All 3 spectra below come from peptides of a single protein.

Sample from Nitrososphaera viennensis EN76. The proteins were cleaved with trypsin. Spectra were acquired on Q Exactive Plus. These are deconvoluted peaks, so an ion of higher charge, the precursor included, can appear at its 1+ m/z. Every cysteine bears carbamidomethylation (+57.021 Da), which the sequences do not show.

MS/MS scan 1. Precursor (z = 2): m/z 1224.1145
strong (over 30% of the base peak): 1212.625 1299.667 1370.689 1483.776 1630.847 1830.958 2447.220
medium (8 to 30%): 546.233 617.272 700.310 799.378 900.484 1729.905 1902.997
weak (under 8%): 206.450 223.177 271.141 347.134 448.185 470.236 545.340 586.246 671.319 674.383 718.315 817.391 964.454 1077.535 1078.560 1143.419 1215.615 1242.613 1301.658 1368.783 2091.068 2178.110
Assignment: AAQSGMATVFLASPNTPEERLEK (very strong, 99%)
Peak assignments: 271.141 (b3), 545.340 (y4), 546.233 (b6), 617.272 (b7), 674.383 (y5), 700.310 (b8-H2O), 718.315 (b8), 799.378 (b9-H2O), 817.391 (b9), 900.484 (y7), 964.454 (b10), 1077.535 (b11), 1212.625 (y10), 1215.615 (precursor-NH3++), 1299.667 (y11), 1370.689 (y12), 1483.776 (y13), 1630.847 (y14), 1729.905 (y15), 1830.958 (y16), 2447.220 (precursor)

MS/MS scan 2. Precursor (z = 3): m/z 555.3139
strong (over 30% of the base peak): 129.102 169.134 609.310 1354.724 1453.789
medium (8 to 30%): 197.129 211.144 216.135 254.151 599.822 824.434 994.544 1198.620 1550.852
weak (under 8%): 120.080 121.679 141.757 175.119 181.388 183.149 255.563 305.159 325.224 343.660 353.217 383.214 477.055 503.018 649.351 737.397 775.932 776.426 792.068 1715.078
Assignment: IPVGVGFGISKPEHAR (very strong, 99%)
Peak assignments: 120.080 (imm(F)), 169.134 (internal-PV-CO), 175.119 (y1), 183.149 (a2), 197.129 (internal-PV), 211.144 (b2), 216.135 (internal-SK), 254.151 (internal-PVG), 305.159 (y5++), 353.217 (internal-PVGV), 383.214 (y3), 599.822 (y11++), 609.310 (y5), 649.351 (y12++), 737.397 (y6), 775.932 (y15++), 824.434 (y7), 994.544 (y9), 1198.620 (y11), 1354.724 (y13), 1453.789 (y14), 1550.852 (y15)

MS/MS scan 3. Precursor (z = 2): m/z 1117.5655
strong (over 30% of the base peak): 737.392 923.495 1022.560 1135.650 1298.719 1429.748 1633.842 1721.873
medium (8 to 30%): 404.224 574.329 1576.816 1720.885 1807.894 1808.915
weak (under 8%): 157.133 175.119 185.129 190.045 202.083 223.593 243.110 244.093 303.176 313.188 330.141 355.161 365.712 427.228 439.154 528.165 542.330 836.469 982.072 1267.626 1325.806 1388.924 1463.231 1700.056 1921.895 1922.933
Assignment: IAQNSSGFMYLVSVYGITGAR (very strong, 99%)
Peak assignments: 157.133 (a2), 175.119 (y1), 185.129 (b2), 202.083 (internal-NS), 243.110 (internal-QN), 303.176 (y3), 313.188 (b3), 330.141 (internal-QNS), 404.224 (y4), 427.228 (b4), 574.329 (y6), 737.392 (y7), 836.469 (y8), 923.495 (y9), 1022.560 (y10), 1135.650 (y11), 1298.719 (y12), 1429.748 (y13), 1576.816 (y14), 1633.842 (y15), 1720.885 (y16), 1807.894 (y17)

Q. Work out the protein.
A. Tryptophan synthase alpha chain (trpA, A0A060HHB2).

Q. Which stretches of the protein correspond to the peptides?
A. AAQSGMATVFLASPNTPEERLEK (147-169), IAQNSSGFMYLVSVYGITGAR (170-190), IPVGVGFGISKPEHAR (212-227).

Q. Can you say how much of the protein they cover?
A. Covered residues: 60/278 (22%).